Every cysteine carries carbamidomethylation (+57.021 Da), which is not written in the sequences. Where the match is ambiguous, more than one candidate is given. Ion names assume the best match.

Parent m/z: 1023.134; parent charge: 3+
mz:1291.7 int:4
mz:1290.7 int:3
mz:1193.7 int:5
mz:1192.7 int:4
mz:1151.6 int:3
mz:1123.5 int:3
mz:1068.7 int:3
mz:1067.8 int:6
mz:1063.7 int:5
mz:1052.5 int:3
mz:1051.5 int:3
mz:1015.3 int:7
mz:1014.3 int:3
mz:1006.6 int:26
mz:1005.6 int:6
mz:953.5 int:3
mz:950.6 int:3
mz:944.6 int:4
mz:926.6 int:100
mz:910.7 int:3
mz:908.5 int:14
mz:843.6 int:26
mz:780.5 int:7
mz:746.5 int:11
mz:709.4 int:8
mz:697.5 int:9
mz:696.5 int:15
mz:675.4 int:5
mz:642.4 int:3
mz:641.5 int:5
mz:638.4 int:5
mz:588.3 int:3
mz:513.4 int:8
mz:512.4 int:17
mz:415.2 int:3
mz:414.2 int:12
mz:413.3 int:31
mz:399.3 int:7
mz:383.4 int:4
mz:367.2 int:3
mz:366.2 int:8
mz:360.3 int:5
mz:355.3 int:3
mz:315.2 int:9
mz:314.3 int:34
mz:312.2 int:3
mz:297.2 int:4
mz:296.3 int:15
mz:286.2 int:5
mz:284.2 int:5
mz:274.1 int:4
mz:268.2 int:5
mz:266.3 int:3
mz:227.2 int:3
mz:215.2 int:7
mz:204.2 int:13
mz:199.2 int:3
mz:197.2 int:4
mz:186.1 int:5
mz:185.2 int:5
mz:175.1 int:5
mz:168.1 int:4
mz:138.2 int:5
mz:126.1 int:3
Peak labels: no assignments
Match: unknown
Observed mass: 3066.380 Da

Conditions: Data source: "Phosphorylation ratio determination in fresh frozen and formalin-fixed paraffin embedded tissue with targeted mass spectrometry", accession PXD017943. The sample originates from Homo sapiens. The sample: material: fresh frozen brain tissue; clinical group: normal brain. Tandem mass spectra were obtained on Orbitrap Fusion Lumos. Fragment tolerance: 0.5 m/z.